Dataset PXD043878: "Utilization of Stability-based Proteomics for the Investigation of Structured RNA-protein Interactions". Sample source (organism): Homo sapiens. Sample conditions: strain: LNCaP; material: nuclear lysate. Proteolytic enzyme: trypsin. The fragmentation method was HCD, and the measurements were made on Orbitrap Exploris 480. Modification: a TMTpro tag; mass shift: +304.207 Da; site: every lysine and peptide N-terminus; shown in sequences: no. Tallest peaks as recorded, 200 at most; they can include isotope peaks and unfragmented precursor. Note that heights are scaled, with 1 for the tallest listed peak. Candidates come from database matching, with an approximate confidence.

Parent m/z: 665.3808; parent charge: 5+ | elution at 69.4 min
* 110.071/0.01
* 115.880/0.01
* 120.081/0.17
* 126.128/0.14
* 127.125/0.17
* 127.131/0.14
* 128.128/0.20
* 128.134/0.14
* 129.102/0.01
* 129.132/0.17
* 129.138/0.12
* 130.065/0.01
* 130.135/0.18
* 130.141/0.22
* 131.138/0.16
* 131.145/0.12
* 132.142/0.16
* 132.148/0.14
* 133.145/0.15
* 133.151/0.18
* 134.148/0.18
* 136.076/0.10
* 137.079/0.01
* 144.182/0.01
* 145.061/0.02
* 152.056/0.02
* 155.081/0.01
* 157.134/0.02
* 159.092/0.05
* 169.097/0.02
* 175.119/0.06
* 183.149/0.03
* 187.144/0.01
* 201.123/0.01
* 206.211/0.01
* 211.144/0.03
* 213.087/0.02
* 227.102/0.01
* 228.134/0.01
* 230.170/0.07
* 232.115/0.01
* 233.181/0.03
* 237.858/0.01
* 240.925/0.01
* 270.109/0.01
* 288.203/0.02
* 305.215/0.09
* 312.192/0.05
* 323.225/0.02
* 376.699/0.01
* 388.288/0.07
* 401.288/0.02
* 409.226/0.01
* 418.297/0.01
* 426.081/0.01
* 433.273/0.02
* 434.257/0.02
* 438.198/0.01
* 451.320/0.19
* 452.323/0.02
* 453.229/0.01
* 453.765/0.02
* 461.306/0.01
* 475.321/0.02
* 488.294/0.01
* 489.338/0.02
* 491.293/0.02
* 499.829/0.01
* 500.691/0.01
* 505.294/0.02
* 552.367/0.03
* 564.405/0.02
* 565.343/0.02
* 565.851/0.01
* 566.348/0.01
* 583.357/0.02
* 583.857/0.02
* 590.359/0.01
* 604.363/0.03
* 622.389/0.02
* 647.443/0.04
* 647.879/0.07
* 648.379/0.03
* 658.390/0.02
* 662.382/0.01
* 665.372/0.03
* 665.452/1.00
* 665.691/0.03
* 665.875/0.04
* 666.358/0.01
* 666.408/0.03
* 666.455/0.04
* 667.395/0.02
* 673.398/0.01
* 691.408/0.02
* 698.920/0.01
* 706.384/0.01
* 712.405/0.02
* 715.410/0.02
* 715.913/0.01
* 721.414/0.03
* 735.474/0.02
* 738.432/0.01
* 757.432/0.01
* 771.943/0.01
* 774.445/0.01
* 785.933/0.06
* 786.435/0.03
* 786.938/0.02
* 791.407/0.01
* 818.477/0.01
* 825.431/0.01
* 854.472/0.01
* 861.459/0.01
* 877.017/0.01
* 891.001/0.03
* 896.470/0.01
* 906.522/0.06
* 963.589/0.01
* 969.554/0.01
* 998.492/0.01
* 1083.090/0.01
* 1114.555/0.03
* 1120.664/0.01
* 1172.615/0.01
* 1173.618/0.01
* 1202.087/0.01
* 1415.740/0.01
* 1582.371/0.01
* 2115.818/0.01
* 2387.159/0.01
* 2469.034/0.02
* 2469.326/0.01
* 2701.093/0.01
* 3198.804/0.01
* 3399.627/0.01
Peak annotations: 451.32 is y1 +K | 499.83 is y3++ +KD | 565.34 is y4++ +M | 658.39 is y5++ +W | 715.41 is y6++ +N | 877.02 is y9++ +PLL | 434.26 is b1 +E | 505.29 is b2 +A | 604.36 is b3 +V | 583.36 is b5++ +EK | 647.88 is b6++ +E | 721.41 is b7++ +F | 785.93 is b8++ +E | 891.00 is b10++ +PL | 712.41 is b7-H2O++ | 120.08 is Imm-F | 159.09 is Imm-W | 305.22 is intact tag | 126.13 is reporter | 127.13 is reporter | 127.13 is reporter | 128.13 is reporter | 128.13 is reporter | 129.13 is reporter | 129.14 is reporter | 130.14 is reporter | 130.14 is reporter | 131.14 is reporter | 131.15 is reporter | 132.14 is reporter | 132.15 is reporter | 133.15 is reporter | 133.15 is reporter | 134.15 is reporter | 452.32 is y1 iso1 | 583.86 is b5++ iso1 | 648.38 is b6++ iso1 | 715.91 is y6++ iso1 | 786.44 is b8++ iso1 | 786.94 is b8++ iso2
Possible peptides:
#1 EAVEKEFEPLLNWMKDK, confident, 99%
PTMs: only the fixed ones
Calculated monoisotopic mass: 3321.8789 Da
Mass error: -3.4 ppm
Cleavages seen: 13 of 16
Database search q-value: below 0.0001
Species: Homo sapiens
Order taken from the database: E4-K5, P9-L10, K15-D16